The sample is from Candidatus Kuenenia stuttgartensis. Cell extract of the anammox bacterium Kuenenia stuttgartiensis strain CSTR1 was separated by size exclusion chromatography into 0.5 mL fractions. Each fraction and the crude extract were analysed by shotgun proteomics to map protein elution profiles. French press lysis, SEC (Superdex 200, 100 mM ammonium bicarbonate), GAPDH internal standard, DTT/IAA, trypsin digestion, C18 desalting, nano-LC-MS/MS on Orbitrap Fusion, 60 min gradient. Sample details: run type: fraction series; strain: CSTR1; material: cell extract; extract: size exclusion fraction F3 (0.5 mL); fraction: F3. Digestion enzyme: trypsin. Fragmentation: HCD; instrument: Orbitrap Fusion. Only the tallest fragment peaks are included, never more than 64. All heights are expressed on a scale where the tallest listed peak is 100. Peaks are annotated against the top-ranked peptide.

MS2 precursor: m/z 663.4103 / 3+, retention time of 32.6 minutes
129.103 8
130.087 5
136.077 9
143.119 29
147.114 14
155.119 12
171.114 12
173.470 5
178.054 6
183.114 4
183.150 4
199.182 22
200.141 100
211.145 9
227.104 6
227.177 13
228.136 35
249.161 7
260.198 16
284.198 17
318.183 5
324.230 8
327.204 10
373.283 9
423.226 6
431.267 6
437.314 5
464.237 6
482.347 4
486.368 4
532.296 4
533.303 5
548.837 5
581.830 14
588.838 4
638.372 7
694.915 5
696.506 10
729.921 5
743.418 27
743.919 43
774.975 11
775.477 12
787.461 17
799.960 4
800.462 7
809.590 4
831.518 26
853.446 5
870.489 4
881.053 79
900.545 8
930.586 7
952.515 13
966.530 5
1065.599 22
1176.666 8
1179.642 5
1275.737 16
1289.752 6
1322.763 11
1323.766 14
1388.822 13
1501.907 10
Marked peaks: 147.114 y1, 260.198 y2, 373.283 y3, 486.368 y4, 696.506 y6, 809.590 y7, 774.975 y13 2+, 831.518 y14 2+, 881.053 y15 2+, 930.586 y16 2+, 228.136 b2, 327.204 b3, 1179.642 b10, 129.103 y1-H2O, 130.087 y1-NH3, 743.418 b13-NH3 2+, 799.960 b14-NH3 2+, 200.141 a2, 183.150 internal IP-CO, 199.182 internal LL-CO, 211.145 internal IP, 227.104 internal PE, 227.177 internal LL, 324.230 internal IPL, 437.314 internal IPLI, 482.347 internal VLLR, 743.919 b13-NH3 2+ 13C, 775.477 y13 2+ 13C, 800.462 b14-NH3 2+ 13C
Assignment: [Carbamidomethyl]-AVVLLRPEEDIPLIIIK
Match probability: 85%
Alternative assignments: other, 15%
Theoretical neutral mass: 1987.2081 Da
Explained intensity: 61%
Bond coverage: 10 of 16
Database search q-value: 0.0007
Order taken from the database: L5-D10, P12-L13